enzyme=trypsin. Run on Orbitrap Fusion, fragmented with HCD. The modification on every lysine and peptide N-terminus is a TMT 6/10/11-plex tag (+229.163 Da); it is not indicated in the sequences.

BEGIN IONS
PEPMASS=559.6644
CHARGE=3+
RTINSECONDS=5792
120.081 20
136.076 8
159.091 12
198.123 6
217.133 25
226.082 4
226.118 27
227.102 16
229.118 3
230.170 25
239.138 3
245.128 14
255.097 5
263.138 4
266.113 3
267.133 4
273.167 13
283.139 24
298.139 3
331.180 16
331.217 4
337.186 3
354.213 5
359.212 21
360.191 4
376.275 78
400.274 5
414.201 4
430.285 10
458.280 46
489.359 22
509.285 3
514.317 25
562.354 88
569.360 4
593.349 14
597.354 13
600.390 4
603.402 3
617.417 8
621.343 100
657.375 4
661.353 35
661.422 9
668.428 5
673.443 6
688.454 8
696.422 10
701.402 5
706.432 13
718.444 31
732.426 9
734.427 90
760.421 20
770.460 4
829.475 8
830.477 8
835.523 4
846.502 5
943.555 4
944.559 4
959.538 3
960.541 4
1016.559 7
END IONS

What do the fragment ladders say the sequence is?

The neutral mass of the precursor (m/z 559.6644, 3+) is 1675.971 Da.

y series, read from the C-terminus, beginning at water plus a proton (19.018):
y1 376.275: +357.257 = K(+229.16)
y2 562.354: +186.079 = W
y3 661.422: +99.068 = V
y4 718.444: +57.022 = G
y5 846.502: +128.058 = Q
y6 943.555: +97.053 = P
From the last y ion up to MH+: 733.42 = residues left unassigned

For the b series, read from the N-terminus and start from a proton (1.007):
b1 359.212: +358.205 = E with the terminal +229.16
b2 458.280: +99.068 = V
b3 621.343: +163.063 = Y
b4 734.427: +113.084 = L/I
b6 959.538: +225.111 = a gap that could be P + Q
b7 1016.559: +57.021 = G
What is left from the last b ion to MH+ less water: 642.41 = residues left unassigned

The peptide in the match is EVYLPQGVWK, at 1675.970 Da by calculation. Note that the steps do not separate L from I.

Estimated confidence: 99%
Matched peaks:
376.275  y(1)
562.354  y(2)
661.422  y(3)
331.217  y(3)++
718.444  y(4)
846.502  y(5)
943.555  y(6)
359.212  b(1)
458.280  b(2)
621.343  b(3)
734.427  b(4)
959.538  b(6)
1016.559  b(7)
273.167  y(2)-NH3++
829.475  y(5)-NH3
430.285  a(2)
593.349  a(3)
706.432  a(4)
198.123  internal-PQ-CO
226.118  internal-PQ
263.138  internal-VY
283.139  internal-PQG
136.076  immonium Y
159.091  immonium W
230.170  whole tag
830.477  y(5)-NH3 isotope
944.559  y(6) isotope
960.541  b(6) isotope